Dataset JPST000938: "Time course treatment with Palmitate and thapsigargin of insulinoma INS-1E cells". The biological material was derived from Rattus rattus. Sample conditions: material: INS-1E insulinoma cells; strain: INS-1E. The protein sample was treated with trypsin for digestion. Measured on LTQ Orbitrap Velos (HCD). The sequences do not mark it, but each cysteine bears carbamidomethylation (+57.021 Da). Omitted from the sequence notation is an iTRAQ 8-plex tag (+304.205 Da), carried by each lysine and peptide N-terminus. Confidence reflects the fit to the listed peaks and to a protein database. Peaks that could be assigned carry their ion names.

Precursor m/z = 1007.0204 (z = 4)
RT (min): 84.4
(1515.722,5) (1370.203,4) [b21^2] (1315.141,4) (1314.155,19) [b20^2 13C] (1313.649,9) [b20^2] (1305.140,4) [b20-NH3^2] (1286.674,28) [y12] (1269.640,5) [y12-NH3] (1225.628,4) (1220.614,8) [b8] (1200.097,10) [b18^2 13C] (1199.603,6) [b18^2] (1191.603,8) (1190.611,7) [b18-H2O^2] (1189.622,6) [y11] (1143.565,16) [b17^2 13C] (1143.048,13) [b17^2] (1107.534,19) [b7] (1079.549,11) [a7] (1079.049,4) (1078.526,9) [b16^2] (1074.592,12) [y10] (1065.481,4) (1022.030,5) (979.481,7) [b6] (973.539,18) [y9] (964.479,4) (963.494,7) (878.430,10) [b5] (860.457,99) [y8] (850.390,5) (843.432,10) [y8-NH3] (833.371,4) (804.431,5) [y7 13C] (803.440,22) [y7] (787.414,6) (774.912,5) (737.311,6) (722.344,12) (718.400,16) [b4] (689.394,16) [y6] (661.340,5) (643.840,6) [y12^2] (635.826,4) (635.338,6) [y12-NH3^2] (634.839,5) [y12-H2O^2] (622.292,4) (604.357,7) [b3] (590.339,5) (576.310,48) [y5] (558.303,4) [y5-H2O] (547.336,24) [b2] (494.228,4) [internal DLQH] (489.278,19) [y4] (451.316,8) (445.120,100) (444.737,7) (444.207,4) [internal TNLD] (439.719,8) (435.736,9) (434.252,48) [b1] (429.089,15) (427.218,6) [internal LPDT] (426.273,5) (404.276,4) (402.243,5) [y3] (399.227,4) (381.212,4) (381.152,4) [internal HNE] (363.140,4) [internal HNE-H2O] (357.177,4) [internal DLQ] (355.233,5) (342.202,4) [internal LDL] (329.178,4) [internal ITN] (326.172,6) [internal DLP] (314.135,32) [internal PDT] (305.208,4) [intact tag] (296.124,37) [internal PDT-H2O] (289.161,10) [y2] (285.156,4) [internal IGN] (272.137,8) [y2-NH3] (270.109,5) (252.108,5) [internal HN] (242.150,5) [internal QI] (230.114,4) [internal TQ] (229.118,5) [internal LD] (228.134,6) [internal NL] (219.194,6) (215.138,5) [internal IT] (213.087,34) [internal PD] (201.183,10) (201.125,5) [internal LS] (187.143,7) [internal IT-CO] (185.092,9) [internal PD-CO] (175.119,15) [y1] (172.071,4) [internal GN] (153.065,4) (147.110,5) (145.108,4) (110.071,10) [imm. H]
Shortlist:
- EIGNCTQITNLDLQHNELLDLPDTIGNLSSLNR (confidence 0.99)
Mods: only the fixed ones
Calculated monoisotopic mass: 4024.0478 Da
Cleavages seen: 24 of 32
Source protein: Leucine-rich repeat protein SHOC-2 (Shoc2, Q6AYI5)
Location: 256-288
Measured neutral mass: 4024.052 Da
Residues the ladder does not order: T9-N16, L19-D20